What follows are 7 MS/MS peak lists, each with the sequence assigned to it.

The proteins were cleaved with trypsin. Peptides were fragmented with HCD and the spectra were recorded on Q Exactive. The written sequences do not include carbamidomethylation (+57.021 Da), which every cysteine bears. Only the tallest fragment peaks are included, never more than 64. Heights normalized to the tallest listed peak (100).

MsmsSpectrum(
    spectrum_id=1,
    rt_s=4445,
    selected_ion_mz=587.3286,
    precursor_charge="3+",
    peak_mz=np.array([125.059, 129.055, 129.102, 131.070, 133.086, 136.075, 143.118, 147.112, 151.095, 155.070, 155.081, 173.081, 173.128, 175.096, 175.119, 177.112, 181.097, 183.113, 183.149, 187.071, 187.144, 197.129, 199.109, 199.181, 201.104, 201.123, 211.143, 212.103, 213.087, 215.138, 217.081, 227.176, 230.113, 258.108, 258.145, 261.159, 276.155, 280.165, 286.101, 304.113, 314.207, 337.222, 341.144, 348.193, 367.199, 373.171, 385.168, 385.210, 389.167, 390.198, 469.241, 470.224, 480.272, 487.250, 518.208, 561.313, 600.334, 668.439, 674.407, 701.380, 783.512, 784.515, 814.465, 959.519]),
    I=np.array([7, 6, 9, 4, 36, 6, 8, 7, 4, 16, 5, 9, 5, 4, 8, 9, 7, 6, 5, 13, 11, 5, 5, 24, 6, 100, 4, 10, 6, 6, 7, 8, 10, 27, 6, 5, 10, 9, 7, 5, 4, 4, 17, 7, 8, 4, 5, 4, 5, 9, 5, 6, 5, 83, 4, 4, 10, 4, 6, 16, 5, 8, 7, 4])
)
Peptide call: LLSESVDSLITIPNEK as its M+2 isotope
Confidence: fairly high, 90%
Elemental formula: C77H132N18O28
Precursor neutral mass: 1758.964 Da (M+2 peak)
Peaks accounted for:
129.102,y1-H2O
147.112,y1
199.181,a2
227.176,b2
258.145,y2-H2O
276.155,y2
286.101,int(SES-H2O)
304.113,int(SES)
314.207,b3
341.144,int(PNE)
373.171,y3-NH3
389.167,int(SVDS)
390.198,y3
469.241,y4-H2O
470.224,y4-NH3
487.250,y4
600.334,y5
701.380,y6
814.465,y7

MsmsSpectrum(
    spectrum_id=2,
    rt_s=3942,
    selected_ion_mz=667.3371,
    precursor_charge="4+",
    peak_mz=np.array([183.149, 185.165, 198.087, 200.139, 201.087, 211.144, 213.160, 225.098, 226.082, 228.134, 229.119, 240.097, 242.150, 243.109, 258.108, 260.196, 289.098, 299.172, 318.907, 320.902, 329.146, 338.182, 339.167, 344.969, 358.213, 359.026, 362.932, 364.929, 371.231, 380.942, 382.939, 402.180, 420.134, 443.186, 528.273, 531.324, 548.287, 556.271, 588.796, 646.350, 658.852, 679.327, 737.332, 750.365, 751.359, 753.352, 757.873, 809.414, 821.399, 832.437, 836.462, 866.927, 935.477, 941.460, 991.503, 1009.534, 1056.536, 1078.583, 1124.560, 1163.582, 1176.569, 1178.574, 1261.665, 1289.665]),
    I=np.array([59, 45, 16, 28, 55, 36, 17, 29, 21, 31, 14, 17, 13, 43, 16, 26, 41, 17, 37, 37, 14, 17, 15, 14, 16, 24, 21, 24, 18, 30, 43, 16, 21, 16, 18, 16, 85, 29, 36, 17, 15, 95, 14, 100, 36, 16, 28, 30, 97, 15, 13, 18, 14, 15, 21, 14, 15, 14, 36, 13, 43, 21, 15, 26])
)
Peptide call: AEQNLPIFIHSHDTAGLAAMCQLK as its M+1 isotope
Confidence: fairly high, 90%
Elemental formula: C116H185N33O35S2
Precursor neutral mass: 2665.319 Da (M+1 peak)
Peaks accounted for:
201.087,b2
242.150,int(AGL)
260.196,y2
329.146,b3
338.182,int(IHS)
358.213,int(PIF)
371.231,y3-NH3
402.180,int(CQL)
420.134,int(MCQ)
443.186,b4
528.273,a5
548.287,y4
556.271,b5
679.327,y5
750.365,y6
821.399,y7
941.460,y17-H2O++
991.503,y9
1009.534,b9-NH3
1163.582,y11

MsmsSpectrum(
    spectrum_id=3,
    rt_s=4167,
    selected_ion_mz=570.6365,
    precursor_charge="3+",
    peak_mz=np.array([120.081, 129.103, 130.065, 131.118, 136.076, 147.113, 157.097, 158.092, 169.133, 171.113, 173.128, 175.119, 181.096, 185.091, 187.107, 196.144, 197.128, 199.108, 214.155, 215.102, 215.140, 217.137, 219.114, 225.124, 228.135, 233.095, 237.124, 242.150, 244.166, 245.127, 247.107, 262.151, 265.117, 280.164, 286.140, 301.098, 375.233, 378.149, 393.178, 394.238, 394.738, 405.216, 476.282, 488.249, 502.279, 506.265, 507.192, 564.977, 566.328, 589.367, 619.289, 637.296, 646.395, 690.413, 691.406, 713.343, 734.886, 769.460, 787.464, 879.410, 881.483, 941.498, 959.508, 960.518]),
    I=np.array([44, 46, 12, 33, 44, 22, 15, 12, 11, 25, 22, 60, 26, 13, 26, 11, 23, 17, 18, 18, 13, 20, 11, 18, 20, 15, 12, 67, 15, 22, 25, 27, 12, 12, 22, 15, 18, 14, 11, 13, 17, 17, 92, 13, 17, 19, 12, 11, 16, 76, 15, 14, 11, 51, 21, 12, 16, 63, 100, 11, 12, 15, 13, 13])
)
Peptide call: IQYTMIGDPTLTISR as its M+1 isotope
Confidence: high, 99%
Elemental formula: C75H125N19O24S
Precursor neutral mass: 1708.888 Da (M+1 peak)
Peaks accounted for:
136.076,imm. Y
158.092,y1-NH3
171.113,int(IG)
175.119,y1
181.096,int(PT-H2O)
197.128,int(TL-H2O)
199.108,int(PT)
214.155,a2
215.140,int(TL)
225.124,b2-NH3
233.095,int(TM)
237.124,int(YT-CO)
242.150,b2
245.127,y2-NH3
247.107,int(YT-H2O)
262.151,y2
265.117,int(YT)
286.140,int(IGD)
375.233,y3
393.178,int(QYT)
394.238,y7++
394.738,y7++ isotope
405.216,b3
476.282,y4
488.249,b4-H2O
506.265,b4
589.367,y5
619.289,b5-H2O
637.296,b5
690.413,y6
769.460,y7-H2O
787.464,y7
941.498,y9-H2O
959.508,y9
960.518,y9 isotope

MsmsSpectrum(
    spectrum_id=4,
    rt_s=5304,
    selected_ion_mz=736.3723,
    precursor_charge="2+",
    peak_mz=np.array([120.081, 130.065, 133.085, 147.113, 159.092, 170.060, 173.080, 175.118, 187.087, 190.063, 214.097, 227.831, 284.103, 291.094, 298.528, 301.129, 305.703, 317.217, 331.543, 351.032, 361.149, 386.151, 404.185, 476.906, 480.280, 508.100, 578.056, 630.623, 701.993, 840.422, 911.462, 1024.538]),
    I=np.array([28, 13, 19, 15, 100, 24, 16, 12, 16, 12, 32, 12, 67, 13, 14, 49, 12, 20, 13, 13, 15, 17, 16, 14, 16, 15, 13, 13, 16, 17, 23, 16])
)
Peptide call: WNFLAAW[Dioxidation]AYGLK
Confidence: fairly high, 85%
Elemental formula: C73H98N16O17
Precursor neutral mass: 1470.730 Da
Peaks accounted for:
120.081,imm. F
147.113,y1
159.092,imm. W
284.103,b2-NH3
301.129,b2
317.217,y3
361.149,int(AAW[Dioxidation])
480.280,y4
840.422,y7
911.462,y8
1024.538,y9

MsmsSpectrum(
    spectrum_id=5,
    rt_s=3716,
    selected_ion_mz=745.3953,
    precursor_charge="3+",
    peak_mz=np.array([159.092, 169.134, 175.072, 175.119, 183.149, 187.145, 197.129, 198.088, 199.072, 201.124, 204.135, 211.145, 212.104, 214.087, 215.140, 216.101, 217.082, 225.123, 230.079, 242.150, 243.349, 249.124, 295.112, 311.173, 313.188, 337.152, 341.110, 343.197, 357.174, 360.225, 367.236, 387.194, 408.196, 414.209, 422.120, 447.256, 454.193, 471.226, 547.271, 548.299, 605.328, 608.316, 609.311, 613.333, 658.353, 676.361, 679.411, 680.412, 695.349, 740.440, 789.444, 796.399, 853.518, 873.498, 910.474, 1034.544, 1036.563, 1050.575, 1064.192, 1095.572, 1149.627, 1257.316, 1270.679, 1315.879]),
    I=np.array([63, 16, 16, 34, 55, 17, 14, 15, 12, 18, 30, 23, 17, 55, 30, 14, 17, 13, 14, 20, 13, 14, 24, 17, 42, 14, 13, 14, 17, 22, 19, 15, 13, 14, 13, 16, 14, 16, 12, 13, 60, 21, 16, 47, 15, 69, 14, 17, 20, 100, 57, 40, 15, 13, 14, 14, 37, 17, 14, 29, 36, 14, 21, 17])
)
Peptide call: AGLDNPSKPIGVFM[Oxidation]LAGTSGVGK as its M+2 isotope
Confidence: high, 99%
Elemental formula: C98H162N26O31S
Precursor neutral mass: 2233.164 Da (M+2 peak)
Peaks accounted for:
204.135,y2
242.150,b3
313.188,int(PSK)
343.197,y4-NH3
357.174,b4
360.225,y4
367.236,int(PIGV)
408.196,int(FM[Oxidation]L)
447.256,y5
454.193,b5-NH3
471.226,b5
548.299,y6
605.328,y7
658.353,y8-H2O
676.361,y8
789.444,y9
1034.544,b22-H2O++
1050.575,b11
1149.627,b12

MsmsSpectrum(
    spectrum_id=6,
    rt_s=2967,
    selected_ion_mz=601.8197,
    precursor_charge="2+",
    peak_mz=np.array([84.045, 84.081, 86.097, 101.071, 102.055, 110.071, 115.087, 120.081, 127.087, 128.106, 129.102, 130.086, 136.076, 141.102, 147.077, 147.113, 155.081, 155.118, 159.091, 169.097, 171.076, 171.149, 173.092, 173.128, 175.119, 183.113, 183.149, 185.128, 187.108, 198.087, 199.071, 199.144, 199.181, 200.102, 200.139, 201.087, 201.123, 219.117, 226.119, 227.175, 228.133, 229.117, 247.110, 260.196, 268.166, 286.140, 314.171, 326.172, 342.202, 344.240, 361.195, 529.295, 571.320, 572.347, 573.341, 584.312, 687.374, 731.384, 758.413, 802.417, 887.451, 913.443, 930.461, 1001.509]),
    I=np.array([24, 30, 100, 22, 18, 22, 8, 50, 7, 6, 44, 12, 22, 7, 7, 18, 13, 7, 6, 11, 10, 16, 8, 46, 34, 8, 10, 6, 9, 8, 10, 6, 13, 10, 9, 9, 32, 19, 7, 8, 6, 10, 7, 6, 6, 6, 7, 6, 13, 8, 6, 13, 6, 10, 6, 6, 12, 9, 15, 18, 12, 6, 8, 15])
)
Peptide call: TVAQAEAGLWR as its M+1 isotope
Confidence: high, 99%
Elemental formula: C53H84N16O16
Precursor neutral mass: 1201.625 Da (M+1 peak)
Peaks accounted for:
84.045,imm. E-H2O
86.097,imm. L/I
101.071,imm. Q
102.055,imm. E
159.091,imm. W
173.128,a2
175.119,y1
183.113,b2-H2O
201.123,b2
361.195,y2
731.384,y6
802.417,y7
913.443,y8-NH3
930.461,y8
1001.509,y9

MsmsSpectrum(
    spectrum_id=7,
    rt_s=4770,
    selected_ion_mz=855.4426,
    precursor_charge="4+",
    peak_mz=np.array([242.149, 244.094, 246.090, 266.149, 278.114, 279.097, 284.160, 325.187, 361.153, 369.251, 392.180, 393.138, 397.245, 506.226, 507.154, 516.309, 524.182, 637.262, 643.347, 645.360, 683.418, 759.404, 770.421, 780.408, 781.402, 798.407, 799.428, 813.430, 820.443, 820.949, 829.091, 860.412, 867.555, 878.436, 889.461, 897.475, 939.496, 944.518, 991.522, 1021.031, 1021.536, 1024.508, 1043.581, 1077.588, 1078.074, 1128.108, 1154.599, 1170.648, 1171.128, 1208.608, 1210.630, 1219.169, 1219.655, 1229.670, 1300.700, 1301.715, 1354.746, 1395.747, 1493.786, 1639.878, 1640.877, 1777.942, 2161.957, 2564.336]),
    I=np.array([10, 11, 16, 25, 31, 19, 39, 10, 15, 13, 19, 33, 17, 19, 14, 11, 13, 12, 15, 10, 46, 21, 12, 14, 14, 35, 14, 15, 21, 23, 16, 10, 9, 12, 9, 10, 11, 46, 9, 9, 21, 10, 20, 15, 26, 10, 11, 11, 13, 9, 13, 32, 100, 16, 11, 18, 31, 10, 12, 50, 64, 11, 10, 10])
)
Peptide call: TQMNYDLIPSVIYTHPEIAWVGKNEQQLK as its M+3 isotope
Confidence: fairly high, 90%
Elemental formula: C155H239N39O46S
Precursor neutral mass: 3417.741 Da (M+3 peak)
Peaks accounted for:
266.149,int(PSV-H2O)
284.160,int(PSV)
361.153,b3
392.180,int(YDL)
393.138,int(NYD)
397.245,int(IPSV)
506.226,int(NYDL)
516.309,y4
524.182,int(MNYD)
645.360,y5
759.404,y6
820.443,y14++
820.949,y14++ isotope
939.496,y16++
944.518,y8
1021.031,y17++
1021.536,y17++ isotope
1043.581,y9
1077.588,y18++
1210.630,y21-NH3++
1219.169,y21++
1229.670,y10
1300.700,y11
1395.747,y12-H2O
1639.878,y14
1640.877,y14 isotope